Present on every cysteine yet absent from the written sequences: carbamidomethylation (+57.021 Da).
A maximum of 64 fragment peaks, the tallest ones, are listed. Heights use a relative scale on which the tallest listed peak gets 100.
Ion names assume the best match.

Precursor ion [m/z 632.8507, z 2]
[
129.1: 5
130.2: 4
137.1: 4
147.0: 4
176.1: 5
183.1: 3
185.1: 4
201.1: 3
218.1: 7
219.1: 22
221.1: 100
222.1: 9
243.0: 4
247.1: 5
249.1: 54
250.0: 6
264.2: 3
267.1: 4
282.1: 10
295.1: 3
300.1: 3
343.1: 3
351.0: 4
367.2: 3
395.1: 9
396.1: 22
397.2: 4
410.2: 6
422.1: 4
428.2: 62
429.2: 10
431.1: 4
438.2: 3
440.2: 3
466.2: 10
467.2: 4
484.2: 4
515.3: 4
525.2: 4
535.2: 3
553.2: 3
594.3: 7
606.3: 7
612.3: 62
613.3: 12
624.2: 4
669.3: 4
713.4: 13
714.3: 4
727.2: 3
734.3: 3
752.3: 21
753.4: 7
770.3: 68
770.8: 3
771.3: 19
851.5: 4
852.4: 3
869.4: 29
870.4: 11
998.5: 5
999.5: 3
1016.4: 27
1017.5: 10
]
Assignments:
147.0 y1 +K
218.1 y2 +A
428.2 y4 +PL
515.3 y5 +S
612.3 y6 +P
713.4 y7 +T
770.3 y8 +G
869.4 y9 +V
1016.4 y10 +F
249.1 b2 +TF
396.1 b3 +F
129.1 y1-H2O
201.1 y2-NH3
410.2 y4-H2O
594.3 y6-H2O
752.3 y8-H2O
851.5 y9-H2O
998.5 y10-H2O
221.1 a2
397.2 b3+i
429.2 y4+i
613.3 y6+i
714.3 y7+i
870.4 y9+i
1017.5 y10+i
Rank 1: TFFVGTPSPLAK
Confidence: 99%
Runners-up: none in contention
Formula: C61H93N13O16 | Calculated mass: 1263.6863 Da | Bonds covered: 9 of 11 | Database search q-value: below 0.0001 | Source protein: Methionine aminopeptidase (map, Q119F6) | Position in protein: 114-125 | Protein's organism: Trichodesmium erythraeum | Neutral mass: 1263.687 Da

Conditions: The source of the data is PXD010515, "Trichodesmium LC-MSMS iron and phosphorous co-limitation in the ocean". Organism(s): Trichodesmium erythraeum IMS101. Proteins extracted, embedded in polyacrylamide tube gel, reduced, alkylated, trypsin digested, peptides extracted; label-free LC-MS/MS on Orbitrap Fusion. Sample conditions: strain: IMS101. Digestion protease: trypsin. The experiment used Orbitrap Fusion as its mass spectrometer. Expect fragment mass errors of up to 0.5 m/z.